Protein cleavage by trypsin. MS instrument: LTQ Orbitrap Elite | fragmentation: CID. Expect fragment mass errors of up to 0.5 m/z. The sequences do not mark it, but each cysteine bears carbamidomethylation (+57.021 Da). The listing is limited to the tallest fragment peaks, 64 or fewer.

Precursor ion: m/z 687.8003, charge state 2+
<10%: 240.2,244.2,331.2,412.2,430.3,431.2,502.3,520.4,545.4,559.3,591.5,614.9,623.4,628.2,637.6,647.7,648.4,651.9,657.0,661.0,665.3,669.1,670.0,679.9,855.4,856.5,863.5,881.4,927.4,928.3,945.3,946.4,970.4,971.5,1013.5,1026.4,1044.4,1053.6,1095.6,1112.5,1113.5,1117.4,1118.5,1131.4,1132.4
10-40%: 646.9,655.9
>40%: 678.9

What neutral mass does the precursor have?
1373.586 Da, from (m/z − 1.00728) × 2.

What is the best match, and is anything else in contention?
EKM[Oxidation]DYM[Oxidation]DVSPK (near certain)

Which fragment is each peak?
[(244.2, "y2"), (331.2, "y3"), (412.2, "y4-H2O"), (430.3, "y4"), (431.2, "y4 isotope"), (623.4, "y10++"), (665.3, "b5-H2O"), (678.9, "precursor-H2O++"), (855.4, "y7"), (856.5, "y7 isotope"), (927.4, "b7-H2O"), (945.3, "b7"), (946.4, "b7 isotope"), (970.4, "y8"), (971.5, "y8 isotope"), (1113.5, "b9-H2O"), (1117.4, "y9"), (1118.5, "y9 isotope"), (1131.4, "b9"), (1132.4, "b9 isotope")]

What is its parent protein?
DNA-directed RNA polymerase subunit beta (rpoB, Q932F8), residues 605 to 615.

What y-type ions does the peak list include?
y2, y3, y4, y7, y8, y9 and y10.